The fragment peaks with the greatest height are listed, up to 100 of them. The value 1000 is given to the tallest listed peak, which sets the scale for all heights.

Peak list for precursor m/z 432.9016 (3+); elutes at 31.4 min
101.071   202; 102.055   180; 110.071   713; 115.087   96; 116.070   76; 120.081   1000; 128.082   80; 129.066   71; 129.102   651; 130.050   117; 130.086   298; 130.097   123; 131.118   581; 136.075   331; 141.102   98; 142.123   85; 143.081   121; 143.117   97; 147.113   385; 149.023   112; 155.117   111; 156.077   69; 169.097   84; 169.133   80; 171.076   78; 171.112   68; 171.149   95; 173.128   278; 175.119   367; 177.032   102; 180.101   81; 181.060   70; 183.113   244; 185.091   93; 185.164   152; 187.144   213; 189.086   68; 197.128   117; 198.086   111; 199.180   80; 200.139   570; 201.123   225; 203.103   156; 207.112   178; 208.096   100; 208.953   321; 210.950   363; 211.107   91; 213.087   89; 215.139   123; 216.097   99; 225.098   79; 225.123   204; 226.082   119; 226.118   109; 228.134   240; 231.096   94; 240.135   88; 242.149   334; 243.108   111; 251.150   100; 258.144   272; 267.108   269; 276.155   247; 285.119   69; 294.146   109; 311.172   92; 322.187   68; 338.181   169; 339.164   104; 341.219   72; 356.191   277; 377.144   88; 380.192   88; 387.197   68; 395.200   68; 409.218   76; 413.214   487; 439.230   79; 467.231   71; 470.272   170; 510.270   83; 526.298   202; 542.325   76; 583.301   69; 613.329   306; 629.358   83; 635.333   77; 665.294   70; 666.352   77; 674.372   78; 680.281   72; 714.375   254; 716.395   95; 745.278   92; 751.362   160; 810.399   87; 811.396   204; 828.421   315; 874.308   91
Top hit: LQNLNTSLHEK
Probability correct: 0.99
PTMs: none
Precursor mass error: -0.3 ppm
Share of listed intensity explained: 37%
Cleavages seen: 9 of 10
Order taken from the database: L1-Q2
Peak assignments: 110.071 (immonium H); 129.102 (y1-18); 413.214 (y3); 147.113 (y1); 242.149 (b2); 828.421 (y7); 613.329 (y5); 130.086 (y1-17); 356.191 (b3); 258.144 (y2-18); 714.375 (y6); 276.155 (y2); 811.396 (y7-17); 225.123 (b2-17); 101.071 (immonium Q); 526.298 (y4); 102.055 (immonium E); 207.112 (y3(2+)); 338.181 (b3-18); 339.164 (b3-17); 380.192 (internal LHE); 439.230 (internal TSLH); 666.352 (b6-18); 583.301 (y10-18(2+)); 395.200 (y3-18)

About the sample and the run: Sample: Drosophila melanogaster. Protease used: trypsin. Instrument and fragmentation method: Q Exactive, HCD.